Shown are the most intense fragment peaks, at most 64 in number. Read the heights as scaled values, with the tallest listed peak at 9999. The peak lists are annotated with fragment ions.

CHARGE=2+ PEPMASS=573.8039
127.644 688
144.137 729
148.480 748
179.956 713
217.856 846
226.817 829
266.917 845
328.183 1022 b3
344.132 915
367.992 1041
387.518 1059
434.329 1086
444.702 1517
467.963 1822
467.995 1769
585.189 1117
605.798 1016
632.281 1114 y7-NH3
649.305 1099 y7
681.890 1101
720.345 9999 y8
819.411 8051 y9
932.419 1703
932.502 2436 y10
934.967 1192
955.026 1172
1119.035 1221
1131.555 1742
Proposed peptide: DVIVAAETGSGK
Confidence: 0.80
Alternatives: DVIGIAETGSGK (confidence 0.10)
The evidence is split between these peptides.
Neutral mass: 1145.593 Da

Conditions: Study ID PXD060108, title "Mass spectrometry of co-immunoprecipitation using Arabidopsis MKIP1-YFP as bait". The sample was sourced from Arabidopsis thaliana. Experimental condition: strain: Col-0; extract: anti-YFP co-immunoprecipitate. The protease here was trypsin. For these measurements the instrument was Q Exactive. Peaks come from MaxQuant's processed lists, in which most multiply charged fragments are given as 1+.